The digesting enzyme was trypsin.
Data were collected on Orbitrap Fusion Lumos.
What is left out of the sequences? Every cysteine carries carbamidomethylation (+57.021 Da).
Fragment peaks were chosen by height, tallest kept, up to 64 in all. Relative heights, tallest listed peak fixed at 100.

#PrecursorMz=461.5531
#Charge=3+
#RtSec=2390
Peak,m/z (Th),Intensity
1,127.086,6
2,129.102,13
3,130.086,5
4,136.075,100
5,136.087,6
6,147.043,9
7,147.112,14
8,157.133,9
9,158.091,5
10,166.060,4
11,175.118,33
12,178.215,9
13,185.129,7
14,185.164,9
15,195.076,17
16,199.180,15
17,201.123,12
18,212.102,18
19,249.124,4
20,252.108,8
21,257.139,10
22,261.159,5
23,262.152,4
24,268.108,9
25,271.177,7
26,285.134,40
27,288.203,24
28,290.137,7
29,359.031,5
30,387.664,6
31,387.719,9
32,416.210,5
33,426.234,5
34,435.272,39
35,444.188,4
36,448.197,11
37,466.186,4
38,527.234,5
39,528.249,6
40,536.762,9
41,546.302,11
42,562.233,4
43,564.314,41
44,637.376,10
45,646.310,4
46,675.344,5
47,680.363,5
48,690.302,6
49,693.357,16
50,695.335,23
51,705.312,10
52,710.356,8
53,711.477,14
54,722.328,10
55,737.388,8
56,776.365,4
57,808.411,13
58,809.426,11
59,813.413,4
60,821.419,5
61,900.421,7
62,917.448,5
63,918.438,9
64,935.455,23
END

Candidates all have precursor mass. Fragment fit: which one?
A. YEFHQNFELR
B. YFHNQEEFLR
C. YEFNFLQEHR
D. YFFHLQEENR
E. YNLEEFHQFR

Answer: B
Number of matched b and y ions: 4 for A, 10 for B, 1 for C, 2 for D and 1 for E.

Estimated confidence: 0.99
What each peak is:
175.12 → y1+
288.20 → y2+
435.27 → y3+
564.31 → y4+
693.36 → y5+
821.42 → y6+
935.46 → y7+
536.76 → y8++
448.20 → b3+
690.30 → b5+
158.09 → y1-NH3+
271.18 → y2-NH3+
546.30 → y4-H2O+
675.34 → y5-H2O+
917.45 → y7-H2O+
918.44 → y7-NH3+
528.25 → y8-NH3++
466.19 → b7-NH3++
252.11 → HN internal
257.14 → FH-CO internal
261.16 → FL internal
285.13 → FH internal
527.23 → FHNQ internal
136.08 → Y immonium